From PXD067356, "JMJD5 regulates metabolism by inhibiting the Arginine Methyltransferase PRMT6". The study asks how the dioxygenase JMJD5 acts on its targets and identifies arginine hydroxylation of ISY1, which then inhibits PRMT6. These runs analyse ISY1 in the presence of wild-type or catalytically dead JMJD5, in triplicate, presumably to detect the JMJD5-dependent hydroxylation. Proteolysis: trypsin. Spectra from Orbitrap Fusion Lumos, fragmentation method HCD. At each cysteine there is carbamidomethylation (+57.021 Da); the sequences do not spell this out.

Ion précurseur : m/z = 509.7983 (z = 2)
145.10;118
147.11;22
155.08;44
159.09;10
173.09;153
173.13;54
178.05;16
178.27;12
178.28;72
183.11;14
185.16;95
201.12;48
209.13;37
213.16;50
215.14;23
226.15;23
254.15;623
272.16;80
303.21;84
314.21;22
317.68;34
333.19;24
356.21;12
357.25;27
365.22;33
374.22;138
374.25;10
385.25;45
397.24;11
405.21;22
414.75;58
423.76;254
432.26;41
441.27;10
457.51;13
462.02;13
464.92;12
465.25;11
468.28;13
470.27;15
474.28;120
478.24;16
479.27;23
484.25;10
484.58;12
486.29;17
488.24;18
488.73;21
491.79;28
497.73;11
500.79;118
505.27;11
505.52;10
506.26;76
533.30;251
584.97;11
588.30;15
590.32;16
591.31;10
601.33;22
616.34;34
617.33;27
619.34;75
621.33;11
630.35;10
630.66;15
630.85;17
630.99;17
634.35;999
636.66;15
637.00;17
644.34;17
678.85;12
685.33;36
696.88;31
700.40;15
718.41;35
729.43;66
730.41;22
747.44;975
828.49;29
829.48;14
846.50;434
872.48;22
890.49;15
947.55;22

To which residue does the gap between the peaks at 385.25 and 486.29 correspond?
The gap comes to 101.04. The residue that fits is threonine (T), residue mass 101.05.

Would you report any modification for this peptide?
Nope.

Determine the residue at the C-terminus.
It is lysine (K).

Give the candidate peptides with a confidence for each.
ATVLTTERK (prob. 0.99)

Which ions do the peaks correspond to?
{"145.10": "a2+", "147.11": "y1+", "155.08": "b2-H2O+", "173.09": "b2+", "173.13": "internal TV-CO", "183.11": "internal TV-H2O", "185.16": "internal VL-CO", "201.12": "internal TV", "213.16": "internal VL", "215.14": "internal LT", "254.15": "b3-H2O+", "272.16": "b3+", "303.21": "y2+", "314.21": "internal TVL", "317.68": "y5++", "357.25": "a4+", "365.22": "y6-H2O++", "374.22": "y6++", "385.25": "b4+", "414.75": "y7-H2O++", "423.76": "y7++", "432.26": "y3+", "468.28": "b5-H2O+", "474.28": "y8++", "486.29": "b5+", "500.79": "parent-H2O++", "533.30": "y4+", "616.34": "y5-H2O+", "617.33": "y5-NH3+", "634.35": "y5+", "729.43": "y6-H2O+", "730.41": "y6-NH3+", "747.44": "y6+", "828.49": "y7-H2O+", "829.48": "y7-NH3+", "846.50": "y7+", "872.48": "b8+", "947.55": "y8+"}

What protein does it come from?
Pre-mRNA-processing factor 19 (PRPF19, Q9UMS4, Homo sapiens), residues 180 to 188; the same sequence is also encoded elsewhere (other genes: 1).

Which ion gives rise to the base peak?
Assignment for m/z 634.35: y5+, i.e. the last 5 residues (TTERK), charge 1+.